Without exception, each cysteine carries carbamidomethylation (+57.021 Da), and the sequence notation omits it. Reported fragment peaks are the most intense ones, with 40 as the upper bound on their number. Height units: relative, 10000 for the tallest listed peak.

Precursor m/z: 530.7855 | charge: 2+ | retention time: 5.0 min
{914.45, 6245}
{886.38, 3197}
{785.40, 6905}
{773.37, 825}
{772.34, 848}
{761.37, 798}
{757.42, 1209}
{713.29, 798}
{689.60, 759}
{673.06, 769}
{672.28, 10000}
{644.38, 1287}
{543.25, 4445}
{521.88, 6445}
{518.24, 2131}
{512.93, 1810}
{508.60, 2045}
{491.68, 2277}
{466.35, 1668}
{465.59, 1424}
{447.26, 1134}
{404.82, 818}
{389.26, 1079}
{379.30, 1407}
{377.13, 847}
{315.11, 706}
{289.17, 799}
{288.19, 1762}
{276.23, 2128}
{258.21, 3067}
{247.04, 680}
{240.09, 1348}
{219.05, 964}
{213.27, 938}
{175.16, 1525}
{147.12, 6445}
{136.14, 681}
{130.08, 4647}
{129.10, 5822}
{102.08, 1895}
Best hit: TGRLDELEK [99%]
Mods: none
Theoretical neutral mass: 1059.5560 Da
Mass error: +0.4 ppm
Intensity explained: 57%
Bond coverage: 5 of 8
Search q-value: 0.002
Measured neutral mass: 1059.556 Da
Stretches of unproven order: T1-R3, L4-D5
Fragment matches: y1+ 147.12, y2+ 276.23, y3+ 389.26, y4+ 518.24, b3+ 315.11, b5+ 543.25, b6+ 672.28, b7+ 785.40, b8+ 914.45, y1-H2O+ 129.10, a7+ 757.42, precursor-H2O++ 521.88

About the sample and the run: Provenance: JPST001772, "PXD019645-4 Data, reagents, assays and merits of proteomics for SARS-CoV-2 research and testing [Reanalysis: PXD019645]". Cell lysates digested, fractionated, analysed by LC-MS/MS on an Orbitrap Fusion Lumos. Digestion was done with trypsin. Instrument used: Orbitrap Fusion Lumos. Fragment m/z values are accurate only to about 0.5.